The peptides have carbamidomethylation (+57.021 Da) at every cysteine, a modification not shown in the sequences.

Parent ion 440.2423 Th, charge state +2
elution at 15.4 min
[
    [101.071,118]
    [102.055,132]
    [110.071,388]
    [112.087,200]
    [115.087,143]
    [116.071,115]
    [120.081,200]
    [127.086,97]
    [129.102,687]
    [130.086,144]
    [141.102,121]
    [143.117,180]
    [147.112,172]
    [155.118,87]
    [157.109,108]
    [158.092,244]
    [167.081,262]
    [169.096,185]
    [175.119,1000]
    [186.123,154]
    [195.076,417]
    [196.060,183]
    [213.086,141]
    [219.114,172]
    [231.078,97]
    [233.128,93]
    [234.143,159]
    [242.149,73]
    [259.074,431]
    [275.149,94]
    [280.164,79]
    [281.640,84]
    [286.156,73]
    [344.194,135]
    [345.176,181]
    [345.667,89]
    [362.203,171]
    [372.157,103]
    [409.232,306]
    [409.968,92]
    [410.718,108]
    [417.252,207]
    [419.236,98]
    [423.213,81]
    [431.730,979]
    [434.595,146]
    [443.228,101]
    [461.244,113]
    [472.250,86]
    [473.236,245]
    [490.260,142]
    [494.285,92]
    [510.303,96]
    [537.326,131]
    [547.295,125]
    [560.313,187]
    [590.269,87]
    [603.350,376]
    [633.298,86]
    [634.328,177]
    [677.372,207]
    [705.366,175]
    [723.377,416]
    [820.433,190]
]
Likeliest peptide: RYVQSAR
Confidence in the match: 99%
Modified residues: none; Mass error: -2.5 ppm; Matched intensity: 33%; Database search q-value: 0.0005; Species: Mus musculus; Order not shown by the fragments: none
Identified fragments: 101.071 is Imm-Q, 112.087 is Imm-R-17, 157.109 is y1-18, 158.092 is y1-17, 175.119 is y1, 419.236 is b3, 431.730 is precursor-17(2+), 461.244 is y4, 547.295 is b4, 560.313 is y5, 634.328 is b5, 677.372 is a6, 705.366 is b6, 723.377 is y6

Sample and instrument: The biological material was derived from Mus musculus. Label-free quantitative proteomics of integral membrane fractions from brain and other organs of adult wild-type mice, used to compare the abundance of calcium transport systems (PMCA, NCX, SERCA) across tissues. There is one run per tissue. Enzyme used for proteolysis: trypsin.